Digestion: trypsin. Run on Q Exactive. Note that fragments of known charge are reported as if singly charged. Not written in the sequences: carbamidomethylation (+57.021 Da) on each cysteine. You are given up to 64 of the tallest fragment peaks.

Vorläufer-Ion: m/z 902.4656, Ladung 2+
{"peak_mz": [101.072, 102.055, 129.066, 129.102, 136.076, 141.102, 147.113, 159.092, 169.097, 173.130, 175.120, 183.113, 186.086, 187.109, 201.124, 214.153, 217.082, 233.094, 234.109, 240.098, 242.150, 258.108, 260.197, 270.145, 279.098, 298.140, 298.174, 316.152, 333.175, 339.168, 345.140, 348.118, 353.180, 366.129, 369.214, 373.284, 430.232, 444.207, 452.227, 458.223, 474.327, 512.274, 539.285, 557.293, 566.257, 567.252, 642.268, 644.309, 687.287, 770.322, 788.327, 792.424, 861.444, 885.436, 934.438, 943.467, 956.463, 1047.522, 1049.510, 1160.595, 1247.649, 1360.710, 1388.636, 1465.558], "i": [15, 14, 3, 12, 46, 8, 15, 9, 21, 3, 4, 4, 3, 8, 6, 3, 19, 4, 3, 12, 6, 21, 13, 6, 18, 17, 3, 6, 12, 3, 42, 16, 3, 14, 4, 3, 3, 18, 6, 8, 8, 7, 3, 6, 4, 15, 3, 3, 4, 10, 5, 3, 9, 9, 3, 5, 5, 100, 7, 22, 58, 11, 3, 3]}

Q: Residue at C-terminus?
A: K = lysine.

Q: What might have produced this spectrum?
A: VSEQLSLGEEEETILK - 0.99

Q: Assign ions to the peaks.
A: imm. Q 101.072, imm. E 102.055, y1-H2O 129.102, y1 147.113, b2-H2O 169.097, int. LS-CO 173.130, int. LS-H2O 183.113, b2 187.109, int. LS 201.124, int. QL-CO 214.153, int. SE 217.082, int. EQ-H2O 240.098, int. QL 242.150, int. EQ 258.108, y2 260.197, b3-H2O 298.140, b3 316.152, int. SEQ 345.140, y3 373.284, b4 444.207, int. SEQL 458.223, y4 474.327, b5-H2O 539.285, b5 557.293, y7 861.444, b9 943.467, y9 1047.522, y10 1160.595, y11 1247.649, y12 1360.710

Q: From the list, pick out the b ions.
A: b2, b3, b4, b5 and b9.

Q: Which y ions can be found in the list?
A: y1, y2, y3, y4, y7, y9, y10, y11 and y12.

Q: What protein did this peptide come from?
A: Expression site-associated gene 6 (ESAG6) protein (Tb427.BES28.4, B3GVH1), residues 346 to 361 (other genes whose proteins hold it: 7).